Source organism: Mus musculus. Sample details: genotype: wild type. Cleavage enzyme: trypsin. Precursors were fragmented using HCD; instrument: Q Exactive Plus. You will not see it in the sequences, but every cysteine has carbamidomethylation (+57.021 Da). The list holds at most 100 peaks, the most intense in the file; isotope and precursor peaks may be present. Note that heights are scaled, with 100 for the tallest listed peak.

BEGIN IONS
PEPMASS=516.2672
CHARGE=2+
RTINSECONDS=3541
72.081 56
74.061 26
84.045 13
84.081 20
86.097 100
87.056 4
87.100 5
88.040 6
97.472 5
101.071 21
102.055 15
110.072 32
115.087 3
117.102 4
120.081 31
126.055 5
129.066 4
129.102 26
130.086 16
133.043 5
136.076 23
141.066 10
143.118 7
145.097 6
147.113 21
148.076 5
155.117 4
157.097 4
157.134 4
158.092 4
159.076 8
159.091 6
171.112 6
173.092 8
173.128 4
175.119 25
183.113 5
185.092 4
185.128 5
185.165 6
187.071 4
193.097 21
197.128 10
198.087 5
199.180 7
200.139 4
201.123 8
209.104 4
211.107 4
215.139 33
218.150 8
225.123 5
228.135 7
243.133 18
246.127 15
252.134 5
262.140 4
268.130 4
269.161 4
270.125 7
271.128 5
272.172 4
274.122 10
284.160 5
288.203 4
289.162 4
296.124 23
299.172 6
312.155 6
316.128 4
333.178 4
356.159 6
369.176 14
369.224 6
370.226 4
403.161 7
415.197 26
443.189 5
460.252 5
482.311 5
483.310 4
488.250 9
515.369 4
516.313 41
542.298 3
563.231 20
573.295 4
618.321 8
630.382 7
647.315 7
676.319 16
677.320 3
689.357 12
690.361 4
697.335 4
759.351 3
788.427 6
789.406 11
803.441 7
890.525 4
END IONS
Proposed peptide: ELLLCNNR
Estimated confidence: 99%
Could also be: none in contention
Modified residues: only the fixed ones | Theoretical neutral mass: 1030.5230 Da | Mass error: -3.0 ppm | Share of listed intensity explained: 26% | Backbone bonds with an ion: 5 of 7 | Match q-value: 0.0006 | From protein: Geranylgeranyl transferase type-2 subunit alpha (Rabggta, Q9JHK4) | Location: 512-519 | Species: Mus musculus | Order not fixed by the main ion series: E1-L2, C5-N6
Peak annotations: 84.05 = immonium E-H2O; 86.10 = immonium L/I; 87.06 = immonium N; 87.10 = immonium L/I isotope; 102.06 = a1; 133.04 = immonium C(cam); 158.09 = y1-NH3; 175.12 = y1; 215.14 = a2; 225.12 = b2-H2O; 243.13 = b2; 289.16 = y2; 563.23 = y4; 676.32 = y5; 677.32 = y5 isotope; 789.41 = y6